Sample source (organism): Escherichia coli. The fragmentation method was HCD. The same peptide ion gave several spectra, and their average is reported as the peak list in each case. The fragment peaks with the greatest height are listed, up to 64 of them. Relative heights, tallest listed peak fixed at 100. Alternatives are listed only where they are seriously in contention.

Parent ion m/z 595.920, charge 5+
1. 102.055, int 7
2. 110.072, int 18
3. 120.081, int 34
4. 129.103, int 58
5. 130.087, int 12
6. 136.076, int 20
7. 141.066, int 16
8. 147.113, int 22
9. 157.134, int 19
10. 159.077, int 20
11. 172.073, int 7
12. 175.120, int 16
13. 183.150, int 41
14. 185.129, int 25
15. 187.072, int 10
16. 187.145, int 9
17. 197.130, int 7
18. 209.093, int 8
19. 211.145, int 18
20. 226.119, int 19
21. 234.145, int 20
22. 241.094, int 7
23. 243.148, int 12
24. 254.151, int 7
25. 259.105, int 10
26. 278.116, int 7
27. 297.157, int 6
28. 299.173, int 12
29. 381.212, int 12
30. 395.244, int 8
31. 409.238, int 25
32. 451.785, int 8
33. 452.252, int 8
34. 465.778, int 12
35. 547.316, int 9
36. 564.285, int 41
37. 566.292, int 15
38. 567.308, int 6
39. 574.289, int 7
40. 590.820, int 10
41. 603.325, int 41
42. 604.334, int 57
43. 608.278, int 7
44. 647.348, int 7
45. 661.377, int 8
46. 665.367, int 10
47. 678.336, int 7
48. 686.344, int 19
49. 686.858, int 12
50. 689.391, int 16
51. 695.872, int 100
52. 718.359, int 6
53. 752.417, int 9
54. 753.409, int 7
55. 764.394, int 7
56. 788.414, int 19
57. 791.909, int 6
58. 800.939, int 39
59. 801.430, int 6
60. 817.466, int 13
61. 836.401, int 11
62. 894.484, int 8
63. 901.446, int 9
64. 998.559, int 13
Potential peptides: {"LANKPGVHIYNLGAGVGNSVLDVVNAFSK + a sodium ion in place of a proton (+21.982 Da) (site open)": "secure, 99%"}
Protein: UDP-glucose 4-epimerase (galE, P09147)
Ion assignments:
* 147.113 = y(1)
* 234.145 = y(2)
* 381.212 = y(3)
* 452.252 = y(4)
* 566.292 = y(5)
* 665.367 = y(6)
* 901.446 = y(8)
* 686.344 = y(13)++
* 764.394 = y(15)++
* 185.129 = b(2)
* 299.173 = b(3)
* 817.466 = b(8)
* 409.238 = b(8)++
* 465.778 = b(9)++
* 547.316 = b(10)++
* 604.334 = b(11)++
* 689.391 = b(13)++
* 753.409 = b(15)++
* 129.103 = y(1)-H2O
* 130.087 = y(1)-NH3
* 647.348 = y(6)-H2O
* 254.151 = b(5)-NH3++
* 157.134 = a(2)
* 241.094 = internal-GNS-H2O
* 259.105 = internal-GNS
* 110.072 = H immonium
* 120.081 = F immonium
* 136.076 = Y immonium